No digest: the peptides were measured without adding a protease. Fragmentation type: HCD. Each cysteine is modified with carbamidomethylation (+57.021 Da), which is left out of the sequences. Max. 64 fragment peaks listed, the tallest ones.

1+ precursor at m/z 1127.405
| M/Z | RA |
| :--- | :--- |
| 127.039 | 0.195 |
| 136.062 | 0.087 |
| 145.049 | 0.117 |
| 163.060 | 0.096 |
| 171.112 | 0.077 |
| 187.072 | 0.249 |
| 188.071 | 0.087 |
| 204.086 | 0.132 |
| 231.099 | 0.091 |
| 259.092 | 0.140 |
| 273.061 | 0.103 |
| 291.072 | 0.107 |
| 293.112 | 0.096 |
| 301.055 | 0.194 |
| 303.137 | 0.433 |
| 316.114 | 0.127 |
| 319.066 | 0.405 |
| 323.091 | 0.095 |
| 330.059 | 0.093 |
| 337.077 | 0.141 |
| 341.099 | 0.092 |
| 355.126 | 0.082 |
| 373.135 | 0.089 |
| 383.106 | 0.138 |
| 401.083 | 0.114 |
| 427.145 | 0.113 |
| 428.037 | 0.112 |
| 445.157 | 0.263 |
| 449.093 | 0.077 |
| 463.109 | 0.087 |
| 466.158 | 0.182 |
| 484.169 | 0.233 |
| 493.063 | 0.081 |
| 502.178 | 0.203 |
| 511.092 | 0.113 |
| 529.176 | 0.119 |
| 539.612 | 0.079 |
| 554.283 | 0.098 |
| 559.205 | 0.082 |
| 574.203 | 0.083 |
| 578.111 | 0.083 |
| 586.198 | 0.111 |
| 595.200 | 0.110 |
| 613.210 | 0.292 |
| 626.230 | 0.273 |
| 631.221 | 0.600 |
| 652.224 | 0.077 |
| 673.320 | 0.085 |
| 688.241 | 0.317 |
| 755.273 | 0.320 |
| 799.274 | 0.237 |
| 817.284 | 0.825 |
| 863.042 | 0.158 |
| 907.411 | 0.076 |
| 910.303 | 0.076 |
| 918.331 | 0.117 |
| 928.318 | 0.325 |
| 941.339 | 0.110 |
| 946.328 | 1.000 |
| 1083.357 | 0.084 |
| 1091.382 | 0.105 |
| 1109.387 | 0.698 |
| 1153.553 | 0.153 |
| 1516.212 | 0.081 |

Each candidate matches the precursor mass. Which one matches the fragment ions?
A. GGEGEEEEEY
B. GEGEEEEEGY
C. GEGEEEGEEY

C = GEGEEEGEEY. Matches among the b and y ions: 4 for A, 8 for B and 10 for C.

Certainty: very strong
Labelled peaks: 187.072 = b2, 231.099 = internal-EE-CO, 259.092 = internal-EE, 293.112 = y2-H2O, 316.114 = internal-EGE, 373.135 = b4, 445.157 = internal-EGEE, 484.169 = b5-H2O, 502.178 = b5, 613.210 = b6-H2O, 626.230 = y5, 631.221 = b6, 688.241 = b7, 755.273 = y6, 799.274 = b8-H2O, 817.284 = b8, 918.331 = a9, 928.318 = b9-H2O, 941.339 = y8, 946.328 = b9, 1109.387 = p-H2O